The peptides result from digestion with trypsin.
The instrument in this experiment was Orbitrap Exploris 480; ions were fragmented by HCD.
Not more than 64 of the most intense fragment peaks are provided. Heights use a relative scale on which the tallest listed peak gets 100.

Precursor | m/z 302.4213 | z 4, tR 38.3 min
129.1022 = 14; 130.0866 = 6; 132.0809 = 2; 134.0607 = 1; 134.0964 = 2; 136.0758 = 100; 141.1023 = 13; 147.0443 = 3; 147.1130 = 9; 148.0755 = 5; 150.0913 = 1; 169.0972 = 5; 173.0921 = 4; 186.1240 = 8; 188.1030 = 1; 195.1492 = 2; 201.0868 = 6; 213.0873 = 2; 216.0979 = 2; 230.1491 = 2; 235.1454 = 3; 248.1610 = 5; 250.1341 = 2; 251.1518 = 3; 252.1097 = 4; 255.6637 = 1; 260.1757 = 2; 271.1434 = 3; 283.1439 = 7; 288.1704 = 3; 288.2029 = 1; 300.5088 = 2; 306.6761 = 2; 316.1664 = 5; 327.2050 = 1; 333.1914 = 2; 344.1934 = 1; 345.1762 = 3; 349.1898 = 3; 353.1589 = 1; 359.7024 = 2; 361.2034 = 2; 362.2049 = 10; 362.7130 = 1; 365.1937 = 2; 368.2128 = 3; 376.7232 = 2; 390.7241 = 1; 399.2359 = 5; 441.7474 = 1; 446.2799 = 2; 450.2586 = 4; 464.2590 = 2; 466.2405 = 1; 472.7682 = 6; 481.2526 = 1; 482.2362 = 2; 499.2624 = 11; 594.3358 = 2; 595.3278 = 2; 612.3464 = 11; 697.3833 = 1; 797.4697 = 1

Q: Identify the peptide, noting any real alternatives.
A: VYFK(+57.02)IHNTK
Certainty: good, 90%

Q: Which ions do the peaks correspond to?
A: 129.1022: y1-H2O, 130.0866: y1-NH3, 136.0758: imm(Y), 147.1130: y1, 173.0921: y3-NH3++, 188.1030: internal NT-CO, 216.0979: internal NT, 230.1491: y2-H2O, 235.1454: a2, 248.1610: y2, 250.1341: y4++, 251.1518: internal IH, 252.1097: internal HN, 306.6761: y5++, 333.1914: internal FK(+57.02), 344.1934: y3-H2O, 345.1762: y3-NH3, 353.1589: internal HNT, 362.2049: y3, 365.1937: internal IHN, 390.7241: y6-NH3++, 399.2359: y6++, 446.2799: internal FK(+57.02)I, 464.2590: y7-NH3++, 466.2405: internal IHNT, 472.7682: y7++, 481.2526: y4-H2O, 482.2362: y4-NH3, 499.2624: y4, 594.3358: y5-H2O, 595.3278: b4, 612.3464: y5, 797.4697: y6